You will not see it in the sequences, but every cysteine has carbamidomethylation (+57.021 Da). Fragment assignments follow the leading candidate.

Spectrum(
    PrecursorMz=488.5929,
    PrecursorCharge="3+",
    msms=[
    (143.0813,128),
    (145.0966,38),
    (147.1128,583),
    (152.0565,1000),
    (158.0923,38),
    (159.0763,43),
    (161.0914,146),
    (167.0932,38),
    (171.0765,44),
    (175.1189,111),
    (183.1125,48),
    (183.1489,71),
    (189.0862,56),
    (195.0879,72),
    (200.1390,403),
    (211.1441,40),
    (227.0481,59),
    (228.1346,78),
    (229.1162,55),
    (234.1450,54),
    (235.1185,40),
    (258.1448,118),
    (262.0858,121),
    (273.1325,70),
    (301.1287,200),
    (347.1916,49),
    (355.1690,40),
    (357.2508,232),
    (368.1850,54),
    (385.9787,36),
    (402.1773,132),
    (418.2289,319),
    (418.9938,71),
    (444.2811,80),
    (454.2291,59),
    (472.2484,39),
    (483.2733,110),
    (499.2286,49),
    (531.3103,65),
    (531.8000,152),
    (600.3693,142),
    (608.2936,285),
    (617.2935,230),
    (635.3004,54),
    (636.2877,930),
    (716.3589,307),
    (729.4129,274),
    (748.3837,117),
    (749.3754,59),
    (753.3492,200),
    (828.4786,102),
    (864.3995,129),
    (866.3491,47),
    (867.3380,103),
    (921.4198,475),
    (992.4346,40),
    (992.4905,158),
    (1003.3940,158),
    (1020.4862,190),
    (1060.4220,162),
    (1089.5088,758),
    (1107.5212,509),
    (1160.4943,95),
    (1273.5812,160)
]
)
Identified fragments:
147.1128 → y1 +K
357.2508 → y3 +PL
444.2811 → y4 +S
600.3693 → y6 +GV
729.4129 → y7 +E
828.4786 → y8 +V
483.2733 → y9^2 +H
531.8000 → y10^2 +P
301.1287 → b2 +HY
402.1773 → b3 +T
499.2286 → b4 +P
636.2877 → b5 +H
368.1850 → b6^2 +V
864.3995 → b7 +E
921.4198 → b8 +G
1020.4862 → b9 +V
1107.5212 → b10 +S
1089.5088 → b10-H2O
273.1325 → a2
608.2936 → a5
992.4905 → a9
183.1489 → int(PL-CO)
211.1441 → int(PL)
229.1162 → int(VE)
235.1185 → int(PH)
Interpretation: HYTPHVEGVSPLK - 99%
Chemical formula: C67H102N18O19; Theoretical neutral mass: 1462.7569 Da; Precursor error: +0.0 ppm; Backbone bonds with an ion: 10 of 12; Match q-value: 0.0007; Source protein: Putative H/ACA ribonucleoprotein complex subunit 4 (dkc-1, O17919); Position in protein: 56-68; Organism: Caenorhabditis elegans; Measured neutral mass: 1462.757 Da

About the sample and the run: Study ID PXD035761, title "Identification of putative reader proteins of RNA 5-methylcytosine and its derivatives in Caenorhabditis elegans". This sample is of Caenorhabditis elegans origin. The sample: material: whole worm lysate, RNA bait pulldown; time: gravid adult; medium: NGM plates with E. coli HB101. The proteins underwent trypsin digestion. The mass spectrometer was Q Exactive. Fragments with a clear isotope pattern were recalculated as singly charged ions.